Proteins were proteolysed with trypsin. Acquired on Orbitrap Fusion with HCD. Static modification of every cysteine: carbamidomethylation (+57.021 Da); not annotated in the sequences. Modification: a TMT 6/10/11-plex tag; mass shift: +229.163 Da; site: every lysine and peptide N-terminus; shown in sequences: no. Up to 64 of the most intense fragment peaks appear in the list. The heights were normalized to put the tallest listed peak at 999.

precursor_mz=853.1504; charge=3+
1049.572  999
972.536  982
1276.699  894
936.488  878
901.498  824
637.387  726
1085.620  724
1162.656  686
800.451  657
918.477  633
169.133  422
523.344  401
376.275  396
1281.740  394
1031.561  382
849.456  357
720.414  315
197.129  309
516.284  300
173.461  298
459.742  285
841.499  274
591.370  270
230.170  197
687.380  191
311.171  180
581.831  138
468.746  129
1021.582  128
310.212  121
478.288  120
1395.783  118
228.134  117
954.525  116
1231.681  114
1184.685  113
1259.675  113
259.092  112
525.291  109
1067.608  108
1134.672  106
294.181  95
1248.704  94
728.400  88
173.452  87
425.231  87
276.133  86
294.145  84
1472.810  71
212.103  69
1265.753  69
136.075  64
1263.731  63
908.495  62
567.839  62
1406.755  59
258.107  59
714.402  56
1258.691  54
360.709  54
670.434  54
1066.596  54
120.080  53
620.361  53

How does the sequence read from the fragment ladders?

Precursor neutral mass is 2556.429 Da (m/z 853.1504, charge state 3+).

y series read C-terminus first; origin at water plus a proton (19.018):
y1 376.275: +357.257 = K(+229.16)
y2 523.344: +147.069 = F
y3 637.387: +114.043 = N
y4 800.451: +163.064 = Y
y5 901.498: +101.047 = T
y6 972.536: +71.038 = A
y7 1085.620: +113.084 = L/I
y8 1184.685: +99.065 = V
y9 1281.740: +97.055 = P
y10 1395.783: +114.043 = N
The last y ion falls 1161.65 short of MH+, which corresponds to a gap, not read here

b series, reading in from the N-terminus, initial value a proton (1.007):
b2 478.288: +477.281 = possibly F + T, after taking off the terminal +229.16 (order not shown)
b3 591.370: +113.082 = L/I
b4 720.414: +129.044 = E
b5 849.456: +129.042 = E
b6 936.488: +87.032 = S
b7 1049.572: +113.084 = L/I
b8 1162.656: +113.084 = L/I
b9 1276.699: +114.043 = N
b11 1472.810: +196.111 = possibly P + V (order not shown)

Reading, N- to C-terminus: <gap 477.281>LEESLLNPVLATYNFK (unresolved stretches are given as masses). Read L as L or I.

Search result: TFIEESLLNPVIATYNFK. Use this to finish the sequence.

- (tmt)-TF: calculated 477.279, observed 477.281
Its calculated mass is 2556.425 Da, and the precursor gives 2556.429.

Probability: 0.99
Fragment annotation: 120.080 is immonium F, 136.075 is immonium Y, 169.133 is int PV-CO, 197.129 is int PV, 212.103 is int NP, 228.134 is int LN, 230.170 is intact tag, 259.092 is int EE, 310.212 is int PVI, 311.171 is int NPV, 376.275 is y1, 478.288 is b2, 523.344 is y2, 591.370 is b3, 620.361 is y3-NH3, 637.387 is y3, 720.414 is b4, 800.451 is y4, 849.456 is b5, 901.498 is y5, 908.495 is a6, 918.477 is b6-H2O, 936.488 is b6, 954.525 is y6-H2O, 972.536 is y6, 1021.582 is a7, 1031.561 is b7-H2O, 1049.572 is b7, 1067.608 is y7-H2O, 1085.620 is y7, 1162.656 is b8, 1184.685 is y8, 1248.704 is a9, 1258.691 is b9-H2O, 1259.675 is b9-NH3, 1263.731 is y9-H2O, 1276.699 is b9, 1281.740 is y9, 1395.783 is y10, 1472.810 is b11